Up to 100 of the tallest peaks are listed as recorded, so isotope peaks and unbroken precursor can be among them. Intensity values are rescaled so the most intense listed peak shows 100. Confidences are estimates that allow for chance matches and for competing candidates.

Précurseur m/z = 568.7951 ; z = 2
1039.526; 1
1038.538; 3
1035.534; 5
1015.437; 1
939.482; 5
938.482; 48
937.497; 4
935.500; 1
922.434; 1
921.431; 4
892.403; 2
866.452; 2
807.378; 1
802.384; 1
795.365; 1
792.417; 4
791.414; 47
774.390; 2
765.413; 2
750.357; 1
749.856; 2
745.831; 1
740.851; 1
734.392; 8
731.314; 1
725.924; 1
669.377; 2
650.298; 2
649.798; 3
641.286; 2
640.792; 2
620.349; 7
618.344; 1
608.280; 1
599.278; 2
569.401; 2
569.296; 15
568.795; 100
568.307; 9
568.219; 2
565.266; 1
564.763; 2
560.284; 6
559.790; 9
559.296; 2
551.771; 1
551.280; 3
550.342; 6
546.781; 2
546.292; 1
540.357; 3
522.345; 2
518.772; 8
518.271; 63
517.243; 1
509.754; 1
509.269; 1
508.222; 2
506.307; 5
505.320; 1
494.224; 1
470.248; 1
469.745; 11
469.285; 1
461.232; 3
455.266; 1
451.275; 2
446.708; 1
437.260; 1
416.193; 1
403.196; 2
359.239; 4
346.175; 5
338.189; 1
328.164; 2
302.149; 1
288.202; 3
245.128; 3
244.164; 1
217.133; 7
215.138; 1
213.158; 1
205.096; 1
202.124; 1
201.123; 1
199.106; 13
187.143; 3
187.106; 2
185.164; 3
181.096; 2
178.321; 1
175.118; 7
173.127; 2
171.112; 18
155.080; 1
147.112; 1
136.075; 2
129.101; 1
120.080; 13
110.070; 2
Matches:
* TPFGNNFALR | 99%
Mods: none
Calculated monoisotopic mass: 1135.5774 Da
Precursor mass error: -1.6 ppm
Bonds covered: 9 of 9
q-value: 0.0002
Measured neutral mass: 1135.576 Da
Order not shown by the fragments: none
Peak identities: 120.080 imm F; 171.112 a2; 175.118 y1; 181.096 b2-18; 199.106 b2; 205.096 int. FG; 217.133 int. PF-28; 245.128 int. PF; 288.202 y2; 302.149 int. PFG; 328.164 b3-18; 346.175 b3; 359.239 y3; 403.196 b4; 416.193 int. PFGN; 461.232 y8-17^2; 469.745 y8^2; 470.248 y8^2 M+1; 506.307 y4; 509.754 y9-17^2; 517.243 b5; 518.271 y9^2; 518.772 y9^2 M+1; 559.790 precursor-18^2; 560.284 precursor-17^2; 568.795 precursor^2; 569.296 precursor^2 M+1; 620.349 y5; 734.392 y6; 774.390 y7-17; 791.414 y7; 792.417 y7 M+1; 938.482 y8; 939.482 y8 M+1; 1035.534 y9

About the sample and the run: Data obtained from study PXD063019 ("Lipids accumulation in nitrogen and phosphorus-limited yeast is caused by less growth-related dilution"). The study covers Yarrowia lipolytica and Rhodotorula toruloides. Recorded for this sample: strain: IFO0880; material: cells; method: label-free data-dependent acquisition, Orbitrap Fusion Lumos. enzyme=trypsin. Fragmentation = HCD.